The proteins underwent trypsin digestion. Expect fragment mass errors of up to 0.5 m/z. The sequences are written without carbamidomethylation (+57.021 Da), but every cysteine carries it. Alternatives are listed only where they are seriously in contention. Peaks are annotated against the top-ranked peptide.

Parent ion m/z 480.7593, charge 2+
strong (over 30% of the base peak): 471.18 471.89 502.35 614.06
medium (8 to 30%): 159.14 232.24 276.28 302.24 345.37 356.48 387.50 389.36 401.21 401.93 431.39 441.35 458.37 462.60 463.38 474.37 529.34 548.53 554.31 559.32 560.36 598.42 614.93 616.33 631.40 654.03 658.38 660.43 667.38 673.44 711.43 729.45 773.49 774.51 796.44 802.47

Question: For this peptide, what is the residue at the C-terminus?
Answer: R, arginine.

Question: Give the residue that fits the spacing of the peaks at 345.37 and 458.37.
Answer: Spacing 113.00 -> leucine or isoleucine (L/I), residue mass 113.08.

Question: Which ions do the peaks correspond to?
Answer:
- 159.14: b2+
- 232.24: y2+
- 345.37: y3+
- 401.93: y7++
- 441.35: y4-NH3+
- 458.37: y4+
- 471.89: prec-H2O++
- 598.42: b6-H2O+
- 616.33: b6+
- 673.44: y6+
- 711.43: b7-H2O+
- 729.45: b7+
- 802.47: y7+

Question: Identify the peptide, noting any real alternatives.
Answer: SAESQLIGR
Match confidence: 99%

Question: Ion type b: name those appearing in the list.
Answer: b2, b6 and b7.

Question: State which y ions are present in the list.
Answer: y2, y3, y4, y6 and y7.

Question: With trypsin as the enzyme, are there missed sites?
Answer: None present.